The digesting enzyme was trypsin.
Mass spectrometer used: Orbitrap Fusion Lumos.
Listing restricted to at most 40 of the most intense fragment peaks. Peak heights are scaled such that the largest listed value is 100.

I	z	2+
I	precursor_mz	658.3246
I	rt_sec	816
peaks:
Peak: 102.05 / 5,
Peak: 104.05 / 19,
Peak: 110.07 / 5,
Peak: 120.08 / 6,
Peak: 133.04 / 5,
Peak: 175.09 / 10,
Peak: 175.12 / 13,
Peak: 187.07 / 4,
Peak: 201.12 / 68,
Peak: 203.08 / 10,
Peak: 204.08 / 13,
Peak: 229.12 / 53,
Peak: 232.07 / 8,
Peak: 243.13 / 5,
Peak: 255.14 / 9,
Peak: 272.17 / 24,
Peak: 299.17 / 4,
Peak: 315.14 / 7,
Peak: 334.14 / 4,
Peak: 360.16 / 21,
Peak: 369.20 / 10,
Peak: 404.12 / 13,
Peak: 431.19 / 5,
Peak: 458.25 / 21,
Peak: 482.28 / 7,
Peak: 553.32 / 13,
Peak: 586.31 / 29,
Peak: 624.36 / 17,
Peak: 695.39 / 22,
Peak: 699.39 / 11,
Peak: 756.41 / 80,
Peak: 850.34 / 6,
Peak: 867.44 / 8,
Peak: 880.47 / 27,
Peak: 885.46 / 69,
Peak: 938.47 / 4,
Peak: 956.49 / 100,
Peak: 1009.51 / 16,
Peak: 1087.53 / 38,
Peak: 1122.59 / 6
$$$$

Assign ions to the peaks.
y8 956.49, y6 756.41, y7 885.46, a2 201.12, b2 229.12, y9 1087.53, y4 586.31, y2 272.17, b3 360.16, y3 458.25, Imm-M 104.05, y1 175.12, y5 699.39, internal MA-CO 175.09, internal MA 203.08, y2-NH3 255.14, y7-H2O 867.44, b4 431.19, Imm-E 102.05, internal EG 187.07, internal GIQ 299.17, y8-H2O 938.47

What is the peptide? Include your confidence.
DLMAEGIQWPR (almost certain, 99%)